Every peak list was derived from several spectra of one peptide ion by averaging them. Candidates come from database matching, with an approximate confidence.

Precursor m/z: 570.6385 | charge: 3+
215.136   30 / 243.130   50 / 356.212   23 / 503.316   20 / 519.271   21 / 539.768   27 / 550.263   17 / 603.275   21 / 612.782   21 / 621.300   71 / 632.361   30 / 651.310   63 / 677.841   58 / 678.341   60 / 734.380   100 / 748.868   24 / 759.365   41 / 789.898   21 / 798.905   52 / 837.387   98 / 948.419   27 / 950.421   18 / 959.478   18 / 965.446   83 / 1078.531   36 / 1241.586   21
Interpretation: LELLYIQWTEHHK (high, 99%)
Modified residues: none | Elemental formula: C81H120N20O21
Assigned peaks:
- y4, 550.263
- y5, 651.310
- y6, 837.387
- y7, 965.446
- y8, 1078.531
- y8^2+, 539.768
- y9, 1241.586
- y9^2+, 621.300
- y10^2+, 677.841
- y11^2+, 734.380
- y12^2+, 798.905
- b2, 243.130
- b3, 356.212
- b5, 632.361
- y7-NH3, 948.419
- y9-NH3^2+, 612.782
- y12-H2O^2+, 789.898
- a2, 215.136
- internal-LLYI, 503.316
- internal-ELLY, 519.271
- y10^2+ isotope, 678.341

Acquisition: Sample: Zea mays. The method of fragmentation was CID.